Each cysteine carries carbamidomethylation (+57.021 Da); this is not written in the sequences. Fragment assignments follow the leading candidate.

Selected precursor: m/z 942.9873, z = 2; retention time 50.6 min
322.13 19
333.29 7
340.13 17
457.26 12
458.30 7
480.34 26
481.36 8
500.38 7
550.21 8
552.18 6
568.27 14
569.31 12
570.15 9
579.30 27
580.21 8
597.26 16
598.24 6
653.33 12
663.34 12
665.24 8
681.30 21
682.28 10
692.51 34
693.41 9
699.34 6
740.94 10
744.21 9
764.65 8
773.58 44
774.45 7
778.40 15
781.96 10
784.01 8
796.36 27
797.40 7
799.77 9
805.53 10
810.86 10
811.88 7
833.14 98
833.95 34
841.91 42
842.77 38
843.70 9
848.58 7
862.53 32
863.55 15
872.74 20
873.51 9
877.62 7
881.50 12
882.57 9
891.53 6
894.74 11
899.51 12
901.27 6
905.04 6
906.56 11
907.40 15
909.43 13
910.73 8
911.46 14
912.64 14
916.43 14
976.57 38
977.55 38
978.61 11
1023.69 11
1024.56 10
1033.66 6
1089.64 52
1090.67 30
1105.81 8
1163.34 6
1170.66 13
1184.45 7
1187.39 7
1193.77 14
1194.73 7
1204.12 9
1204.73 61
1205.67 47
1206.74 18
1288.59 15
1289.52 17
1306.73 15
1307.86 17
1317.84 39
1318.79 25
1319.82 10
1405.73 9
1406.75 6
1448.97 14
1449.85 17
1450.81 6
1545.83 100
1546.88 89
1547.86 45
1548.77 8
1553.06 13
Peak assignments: y3 = 333.29, y4 = 480.34, y5 = 579.30, y6 = 692.51, y7 = 805.53, y8 = 862.53, y9 = 976.57, y10 = 1089.64, y11 = 1204.73, y12 = 1317.84, y14 = 1545.83, y14^2 = 773.58, y15^2 = 841.91, y16^2 = 899.51, b3 = 340.13, b5 = 568.27, b6 = 681.30, b7 = 796.36, b8 = 909.43, b12 = 1306.73, b13 = 1405.73, y15-H2O^2 = 833.14, b3-H2O = 322.13, b5-H2O = 550.21, b6-H2O = 663.34, b7-H2O = 778.40, b8-H2O = 891.53, b12-H2O = 1288.59, a6 = 653.33, y4 iso1 = 481.36, y5 iso1 = 580.21, b6 iso1 = 682.28, y6 iso1 = 693.41, b7 iso1 = 797.40, y8 iso1 = 863.55, y10 iso1 = 1090.67, y11 iso1 = 1205.67, y12 iso1 = 1318.79, b13 iso1 = 1406.75, y14 iso1 = 1546.88
Candidate peptides:
1. SDHPMIDINGIIVFGTR	99%
Modified residues: none | Molecular formula: C83H133N23O25S | Calculated monoisotopic mass: 1883.9564 Da | Precursor mass error: +2.0 ppm | Matched intensity: 60% | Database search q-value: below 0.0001 | Protein: Collagen alpha-1(V) chain (COL5A1, P20908) | Location: 194-210 | Precursor neutral mass: 1883.960 Da

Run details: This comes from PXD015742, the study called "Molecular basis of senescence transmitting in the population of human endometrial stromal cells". Species: Homo sapiens. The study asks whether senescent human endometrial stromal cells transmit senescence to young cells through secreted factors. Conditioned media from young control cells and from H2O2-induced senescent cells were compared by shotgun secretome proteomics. Recorded for this sample: strain: endometrial stromal cells from menstrual blood; material: conditioned medium (secretome); treatment: sublethal H2O2 oxidative stress (senescent); time: 7 days after oxidative stress; medium: serum-free DMEM/F12, 16 h conditioning. Protein digestion was performed with trypsin. Instrument | LTQ Orbitrap Velos. Fragment masses are of low resolution, good to about 0.5 m/z.